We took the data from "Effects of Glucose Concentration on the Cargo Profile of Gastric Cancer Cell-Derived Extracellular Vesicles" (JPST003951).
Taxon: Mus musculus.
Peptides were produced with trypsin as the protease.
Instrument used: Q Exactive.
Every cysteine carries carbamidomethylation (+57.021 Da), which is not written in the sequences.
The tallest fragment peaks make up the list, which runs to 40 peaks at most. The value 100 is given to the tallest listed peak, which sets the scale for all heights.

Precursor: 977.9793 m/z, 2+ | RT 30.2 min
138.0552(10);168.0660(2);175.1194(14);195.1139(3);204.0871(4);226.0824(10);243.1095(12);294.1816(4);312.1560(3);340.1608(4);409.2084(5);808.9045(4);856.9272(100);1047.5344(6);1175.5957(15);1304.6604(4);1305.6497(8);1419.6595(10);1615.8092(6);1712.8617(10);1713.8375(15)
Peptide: NQPPVDEGATGASQSLLDR
Reliability: 90%
Lower-ranked matches: n/a
Share of listed intensity explained: 83%; Cleavages seen: 7 of 18; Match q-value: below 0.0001; From protein: Syndecan-1 (Sdc1, P18828); Protein's organism: Mus musculus; Residues the ladder does not order: N1-Q2, P4-V5, G8-A9, T10-D18
Labelled peaks: y1 = 175.1194, int. PP = 195.1139, b2-NH3 = 226.0824, b2 = 243.1095, int. PPV = 294.1816, int. PVD = 312.1560, b3 = 340.1608, int. PPVD = 409.2084, y17++ = 856.9272, y10 = 1047.5344, y12 = 1175.5957, y13 = 1304.6604, y14 = 1419.6595, y16 = 1615.8092, y17 = 1712.8617